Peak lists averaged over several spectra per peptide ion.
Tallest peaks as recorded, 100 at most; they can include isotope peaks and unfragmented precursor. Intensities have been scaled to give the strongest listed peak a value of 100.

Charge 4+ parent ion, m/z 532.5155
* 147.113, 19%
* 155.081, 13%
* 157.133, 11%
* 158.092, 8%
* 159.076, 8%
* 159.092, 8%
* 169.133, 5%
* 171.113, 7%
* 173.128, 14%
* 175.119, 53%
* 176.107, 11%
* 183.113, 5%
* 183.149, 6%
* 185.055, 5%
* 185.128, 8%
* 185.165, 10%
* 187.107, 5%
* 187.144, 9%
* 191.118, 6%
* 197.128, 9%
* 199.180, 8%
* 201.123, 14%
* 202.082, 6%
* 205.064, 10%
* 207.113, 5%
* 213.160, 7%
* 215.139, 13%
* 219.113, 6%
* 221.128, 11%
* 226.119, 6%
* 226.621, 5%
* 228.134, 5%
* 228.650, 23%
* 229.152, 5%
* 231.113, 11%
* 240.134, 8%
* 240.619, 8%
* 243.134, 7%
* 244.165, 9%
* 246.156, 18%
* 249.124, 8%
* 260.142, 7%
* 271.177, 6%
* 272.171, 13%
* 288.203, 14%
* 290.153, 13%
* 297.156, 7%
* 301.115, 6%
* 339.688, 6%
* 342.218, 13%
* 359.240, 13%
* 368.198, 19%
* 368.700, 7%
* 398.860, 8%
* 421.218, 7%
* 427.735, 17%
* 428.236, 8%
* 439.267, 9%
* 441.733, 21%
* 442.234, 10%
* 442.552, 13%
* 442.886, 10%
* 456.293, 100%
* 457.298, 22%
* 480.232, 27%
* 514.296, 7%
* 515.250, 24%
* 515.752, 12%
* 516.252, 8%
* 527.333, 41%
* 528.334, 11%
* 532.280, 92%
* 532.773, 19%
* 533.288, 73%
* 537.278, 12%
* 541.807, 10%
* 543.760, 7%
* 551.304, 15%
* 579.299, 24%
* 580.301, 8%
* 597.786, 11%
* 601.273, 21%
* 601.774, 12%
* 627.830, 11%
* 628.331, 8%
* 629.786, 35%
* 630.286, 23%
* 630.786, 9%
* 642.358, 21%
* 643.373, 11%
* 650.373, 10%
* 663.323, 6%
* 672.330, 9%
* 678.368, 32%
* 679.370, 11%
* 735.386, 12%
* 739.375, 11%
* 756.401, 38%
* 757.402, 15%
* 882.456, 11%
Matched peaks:
internal AL-CO 157.13
y1-NH3+ 158.09
internal GI 171.11
y1+ 175.12
internal AL 185.13
internal M[Oxidation]G 205.06
internal IN 228.13
y4++ 228.65
y4++ 13C 229.15
internal APA 240.13
b4++ 240.62
y2-NH3+ 271.18
y2+ 288.20
b5++ 290.15
internal NDA 301.12
b6++ 339.69
y3+ 359.24
b7++ 368.20
b7++ 13C 368.70
y4-NH3+ 439.27
b8++ 441.73
b8++ 13C 442.23
y4+ 456.29
y4+ 13C 457.30
b4+ 480.23
b9++ 515.25
b9++ 13C 515.75
b9++ 13C2 516.25
y5+ 527.33
y5+ 13C 528.33
b10++ 543.76
a5+ 551.30
b5+ 579.30
b5+ 13C 580.30
b11++ 601.27
b11++ 13C 601.77
b12++ 629.79
b12++ 13C 630.29
b12++ 13C2 630.79
y6+ 642.36
a6+ 650.37
b6+ 678.37
b6+ 13C 679.37
b7+ 735.39
y7-NH3+ 739.38
y7+ 756.40
y7+ 13C 757.40
b8+ 882.46
Putative peptide: REGHVVGFM[Oxidation]GDGINDAPALR, secure, 99%
Mods: oxidation on M9
Formula: C90H143N29O29S
Monoisotopic mass: 2126.0327 Da
Backbone bonds with an ion: 16 of 19
Residues whose order the peaks leave open: R1-H4

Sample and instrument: The sample is from Escherichia coli. The experiment used HCD for fragmentation.